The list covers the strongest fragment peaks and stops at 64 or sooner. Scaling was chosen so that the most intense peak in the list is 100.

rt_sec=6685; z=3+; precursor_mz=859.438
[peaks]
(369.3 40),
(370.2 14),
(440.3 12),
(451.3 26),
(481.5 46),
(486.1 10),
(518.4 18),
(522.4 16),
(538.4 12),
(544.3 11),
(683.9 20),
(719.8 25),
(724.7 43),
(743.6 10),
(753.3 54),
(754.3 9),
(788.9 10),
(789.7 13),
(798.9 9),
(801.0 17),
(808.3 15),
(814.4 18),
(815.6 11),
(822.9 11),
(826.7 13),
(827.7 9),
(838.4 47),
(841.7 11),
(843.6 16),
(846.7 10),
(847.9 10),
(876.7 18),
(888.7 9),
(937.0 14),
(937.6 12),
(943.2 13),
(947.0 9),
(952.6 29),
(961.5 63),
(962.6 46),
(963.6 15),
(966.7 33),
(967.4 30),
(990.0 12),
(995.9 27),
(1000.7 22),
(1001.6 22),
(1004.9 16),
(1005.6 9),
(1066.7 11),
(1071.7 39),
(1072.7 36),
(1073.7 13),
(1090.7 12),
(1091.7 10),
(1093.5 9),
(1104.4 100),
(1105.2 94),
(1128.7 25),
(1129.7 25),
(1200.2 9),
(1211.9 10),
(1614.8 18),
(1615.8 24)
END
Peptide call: [TMTpro]-AAAPQAWAGPMEEPPQ[Deamidated]AQAPPR
Reliability: 0.25
Runners-up: [TMTpro]-AAAPQAWAGPMEEPPQAQ[Deamidated]APPR, probability 0.10; [TMTpro]-AAAPQ[Deamidated]AWAGPMEEPPQAQAPPR, probability 0.05; [TMTpro]-AAAPQAWAGPMEEPPQAQAPPR as its M+1 isotope, probability 0.05
Marked peaks for the first candidate: y3 at 369.3, y3 iso1 at 370.2, y4 at 440.3, b3 at 518.4, y13²⁺ at 724.7, b12²⁺ or b5 at 743.6, y14²⁺ at 753.3, y15²⁺ at 788.9, b6 at 814.4, b6 iso1 at 815.6, y9 at 962.6, y9 iso1 at 963.6, b7 at 1000.7, b17²⁺ at 1004.9, b8 at 1071.7, b19²⁺ at 1104.4, b9 at 1128.7, b13 at 1614.8

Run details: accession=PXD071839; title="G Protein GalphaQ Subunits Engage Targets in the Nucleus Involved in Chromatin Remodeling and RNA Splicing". The sample originates from Homo sapiens. Sample details: strain: HEK293A; material: cells; extract: streptavidin pulldown of biotinylated proteins; multiplexed conditions: Galphaq(Q209L)-TurboID, Galphaq(wild type)-TurboID, TurboID-CaaX control. Digestion was done with trypsin. Spectra were recorded on Orbitrap Fusion using CID fragmentation. Fragments were measured at unit resolution, so match them within 0.5 m/z.